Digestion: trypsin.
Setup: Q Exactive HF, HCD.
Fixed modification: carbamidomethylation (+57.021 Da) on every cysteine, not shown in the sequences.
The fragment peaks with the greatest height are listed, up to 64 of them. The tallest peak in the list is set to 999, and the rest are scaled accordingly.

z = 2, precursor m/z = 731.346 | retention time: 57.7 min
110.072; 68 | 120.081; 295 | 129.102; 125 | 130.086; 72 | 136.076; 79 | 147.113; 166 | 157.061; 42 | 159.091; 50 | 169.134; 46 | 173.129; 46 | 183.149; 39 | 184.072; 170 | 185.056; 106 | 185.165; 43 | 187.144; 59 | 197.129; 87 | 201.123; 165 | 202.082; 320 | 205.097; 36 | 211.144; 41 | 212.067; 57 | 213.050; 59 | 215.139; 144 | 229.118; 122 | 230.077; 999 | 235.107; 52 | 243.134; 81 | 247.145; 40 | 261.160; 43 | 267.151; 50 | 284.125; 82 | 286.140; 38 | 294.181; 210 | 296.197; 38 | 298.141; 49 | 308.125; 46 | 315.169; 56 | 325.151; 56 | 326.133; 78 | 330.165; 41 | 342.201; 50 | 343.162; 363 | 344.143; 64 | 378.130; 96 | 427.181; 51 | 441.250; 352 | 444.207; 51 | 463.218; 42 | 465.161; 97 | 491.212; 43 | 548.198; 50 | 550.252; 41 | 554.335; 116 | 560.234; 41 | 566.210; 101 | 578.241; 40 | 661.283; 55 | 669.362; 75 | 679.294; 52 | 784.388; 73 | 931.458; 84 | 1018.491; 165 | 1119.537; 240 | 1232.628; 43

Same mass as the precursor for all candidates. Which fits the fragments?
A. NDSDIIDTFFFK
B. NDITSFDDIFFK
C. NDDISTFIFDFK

NDITSFDDIFFK, listed as B.

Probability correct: 99%
Matched peaks: 230.077 b2, 343.162 b3, 441.250 y3, 202.082 a2, 120.081 imm. F, 1119.537 y9, 294.181 y2, 147.113 y1, 1018.491 y8, 201.123 int(DI-CO), 215.139 int(IT), 129.102 y1-H2O, 229.118 int(DI), 554.335 y4, 465.161 int(SFDD), 378.130 int(FDD), 197.129 int(IT-H2O), 931.458 y7, 326.133 b3-NH3, 669.362 y5, 784.388 y6, 130.086 y1-NH3, 344.143 int(DDI), 213.050 b2-NH3, 187.144 int(IT-CO), 212.067 b2-H2O, 315.169 a3, 325.151 b3-H2O, 661.283 b6-NH3, 235.107 int(SF), 444.207 b4, 427.181 b4-NH3, 1232.628 y10, 491.212 int(FDDI), 261.160 int(IF), 330.165 int(DIT)